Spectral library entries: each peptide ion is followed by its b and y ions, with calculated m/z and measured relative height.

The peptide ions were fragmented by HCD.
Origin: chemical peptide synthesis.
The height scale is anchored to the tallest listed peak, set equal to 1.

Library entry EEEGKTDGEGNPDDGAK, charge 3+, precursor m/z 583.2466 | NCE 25
259.092(0.081) b2+; 275.171(0.058) y3+; 301.643(0.507) y6++; 358.664(0.070) y7++; 387.175(0.038) y8++
390.198(0.048) y4+; 505.225(0.056) y5+; 602.278(1.000) y6+; 680.802(0.194) y14++; 716.321(0.102) y7+
745.324(0.287) y15++; 773.342(0.210) y8+; 809.845(0.036) y16++; 1032.412(0.046) b10+

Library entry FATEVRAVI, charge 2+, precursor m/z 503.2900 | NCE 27
132.102(0.295) y1+; 219.113(0.330) b2+; 320.160(0.043) b3+; 388.208(0.051) b7++; 394.237(0.037) y7++
458.309(0.060) y4+; 557.377(0.265) y5+; 686.420(0.217) y6+; 704.373(0.024) b6+; 775.410(0.106) b7+
787.467(1.000) y7+; 858.504(0.283) y8+

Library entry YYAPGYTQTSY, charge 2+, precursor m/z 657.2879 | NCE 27
182.081(1.000) y1+; 269.113(0.558) y2+; 327.134(0.909) b2+; 370.161(0.140) y3+; 398.171(0.295) b3+
498.219(0.083) y4+; 599.267(0.229) y5+; 715.309(0.274) b6+; 816.356(0.092) b7+; 916.405(0.621) y8+
944.415(0.077) b8+; 987.442(0.143) y9+; 1045.463(0.136) b9+

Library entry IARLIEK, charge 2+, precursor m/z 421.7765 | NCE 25
147.113(0.423) y1+; 185.128(0.032) b2+; 276.155(0.135) y2+; 284.202(0.007) b5++; 341.230(0.037) b3+
348.724(0.039) b6++; 365.235(0.063) y6++; 389.239(0.028) y3+; 454.314(0.059) b4+; 502.324(0.020) y4+
567.398(0.404) b5+; 658.425(0.068) y5+; 696.440(1.000) b6+; 729.462(0.181) y6+

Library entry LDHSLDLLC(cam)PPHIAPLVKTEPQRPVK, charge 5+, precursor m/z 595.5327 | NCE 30
147.113(0.156) y1+; 227.108(0.036) b4++; 229.118(0.093) b2+; 341.164(0.113) b6++; 343.234(0.030) y3+
361.549(0.030) y9+++; 362.727(0.127) y6++; 366.177(0.115) b3+; 397.706(0.059) b7++; 453.209(0.116) b4+
541.819(0.168) y9++; 566.293(0.103) b5+; 571.677(0.236) y15+++; 591.354(0.094) y10++; 604.028(0.214) y16+++
636.379(1.000) y17+++; 681.320(0.465) b6+; 689.723(0.546) y18+++; 696.422(0.163) y12++; 724.446(0.269) y6+
727.417(0.140) y19+++; 731.941(0.131) y13++; 756.387(0.103) b13++; 765.112(0.049) y20+++; 788.483(0.100) y14++
791.906(0.088) b14++; 794.404(0.581) b7+; 803.454(0.088) y21+++; 853.489(0.073) y7+; 857.012(0.055) y15++
905.539(0.165) y16++; 907.488(0.176) b8+; 954.065(0.168) y17++

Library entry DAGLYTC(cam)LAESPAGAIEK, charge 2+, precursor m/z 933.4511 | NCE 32
147.113(0.071) y1+; 187.071(0.197) b2+; 244.093(1.000) b3+; 276.155(0.109) y2+; 357.177(0.420) b4+
389.239(0.195) y3+; 460.277(0.080) y4+; 517.298(0.243) y5+; 520.240(0.118) b5+; 588.335(0.041) y6+
621.288(0.075) b6+; 623.311(0.020) y12++; 673.835(0.007) y13++; 685.388(0.828) y7+; 755.366(0.020) y14++
772.420(0.659) y8+; 781.319(0.041) b7+; 894.403(0.040) b8+; 901.463(0.416) y9+; 965.440(0.025) b9+
972.500(0.692) y10+; 1085.584(0.335) y11+; 1245.614(0.354) y12+; 1346.662(0.476) y13+; 1509.725(0.245) y14+

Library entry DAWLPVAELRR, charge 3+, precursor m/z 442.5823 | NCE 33
175.119(0.101) y1+; 187.071(0.049) b2+; 222.656(0.018) y3++; 322.696(0.023) y5++; 372.230(0.029) y6++
373.151(0.056) b3+; 420.756(1.000) y7++; 444.304(0.014) y3+; 477.298(0.361) y8++; 570.338(0.241) y9++
573.347(0.014) y4+; 644.384(0.050) y5+; 743.452(0.037) y6+; 840.505(0.070) y7+

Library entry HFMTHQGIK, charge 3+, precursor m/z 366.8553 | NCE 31
147.113(0.825) y1+; 260.197(0.102) y2+; 285.135(0.784) b2+; 291.672(0.109) y5++; 317.218(0.225) y3+
327.644(0.217) b5++; 342.195(0.042) y6++; 391.674(0.628) b6++; 407.716(0.044) y7++; 416.175(0.186) b3+
420.185(1.000) b7++; 445.277(0.224) y4+; 481.250(0.039) y8++; 517.223(0.303) b4+; 582.336(0.142) y5+
654.282(0.283) b5+; 683.383(0.243) y6+; 814.424(0.046) y7+

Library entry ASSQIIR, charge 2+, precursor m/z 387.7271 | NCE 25
159.076(0.250) b2+; 175.119(0.230) y1+; 288.203(0.185) y2+; 308.692(0.102) y5++; 401.287(0.500) y3+
529.346(0.357) y4+; 616.378(1.000) y5+; 703.410(0.330) y6+

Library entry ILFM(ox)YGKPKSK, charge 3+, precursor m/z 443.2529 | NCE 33
147.113(0.416) y1+; 227.175(0.192) b2+; 230.150(0.029) y4++; 234.145(0.204) y2+; 362.240(0.022) y3+
404.240(0.078) y7++; 459.293(0.477) y4+; 477.758(0.412) y8++; 551.292(1.000) y9++; 587.388(0.057) y5+
607.834(0.567) y10++; 644.409(0.257) y6+; 807.472(0.469) y7+; 869.459(0.033) b7+; 954.508(0.123) y8+

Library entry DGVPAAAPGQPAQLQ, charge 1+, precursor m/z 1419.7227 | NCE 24
511.251(0.011) b6+; 556.309(0.176) y5+; 582.288(0.090) b7+; 679.341(0.015) b8+; 684.367(0.020) y6+
736.362(0.008) b9+; 838.442(1.000) y8+; 864.421(0.296) b10+; 909.479(0.209) y9+; 961.474(0.010) b11+
980.516(0.074) y10+; 1032.511(0.044) b12+; 1051.553(0.005) y11+; 1148.606(0.400) y12+; 1160.569(0.093) b13+
1247.674(0.016) y13+; 1273.654(0.140) b14+; 1304.696(0.025) y14+

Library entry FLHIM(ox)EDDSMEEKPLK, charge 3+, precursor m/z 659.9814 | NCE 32
147.113(0.602) y1+; 243.176(0.024) y4++; 260.197(0.289) y2+; 261.160(0.069) b2+; 307.697(0.016) y5++
329.673(0.028) b5++; 357.250(1.000) y3+; 372.219(0.049) y6++; 394.194(0.039) b6++; 398.219(0.625) b3+
437.739(0.153) y7++; 451.707(0.088) b7++; 481.255(0.210) y8++; 485.345(0.276) y4+; 509.221(0.123) b8++
511.303(0.186) b4+; 538.768(0.057) y9++; 552.737(0.100) b9++; 596.282(0.058) y10++; 614.387(0.355) y5+
658.338(0.119) b5+; 734.321(0.085) y12++; 743.430(0.692) y6+; 787.381(0.091) b6+; 790.863(0.070) y13++
859.392(0.200) y14++; 874.470(0.265) y7+; 902.408(0.121) b7+; 916.416(0.035) b15++; 961.502(0.122) y8+
1017.435(0.194) b8+; 1076.529(0.081) y9+; 1104.467(0.250) b9+; 1191.556(0.046) y10+; 1235.507(0.035) b10+
1320.599(0.031) y11+; 1364.550(0.025) b11+; 1467.634(0.025) y12+; 1493.592(0.028) b12+

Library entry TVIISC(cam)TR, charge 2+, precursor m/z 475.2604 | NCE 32
175.119(0.037) y1+; 201.123(0.433) b2+; 276.167(0.016) y2+; 314.207(0.080) b3+; 318.660(0.006) y5++
436.197(0.033) y3+; 523.229(0.492) y4+; 636.313(0.581) y5+; 749.397(1.000) y6+; 848.466(0.008) y7+

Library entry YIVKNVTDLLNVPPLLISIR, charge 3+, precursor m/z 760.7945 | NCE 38
175.119(0.047) y1+; 277.155(0.106) b2+; 288.203(0.012) y2+; 375.235(0.033) y3+; 376.223(0.025) b3+
406.274(0.103) y7++; 454.800(0.358) y8++; 467.256(0.049) b8++; 488.319(0.061) y4+; 504.318(0.007) b4+
523.798(0.027) b9++; 601.403(0.096) y5+; 618.361(0.027) b5+; 686.895(0.008) b12++; 714.487(0.061) y6+
717.429(0.036) b6+; 811.540(0.293) y7+; 818.477(0.019) b7+; 908.593(1.000) y8+; 933.504(0.162) b8+
1007.661(0.046) y9+; 1046.588(0.143) b9+; 1121.704(0.098) y10+; 1159.672(0.022) b10+; 1273.715(0.023) b11+
1372.783(0.011) b12+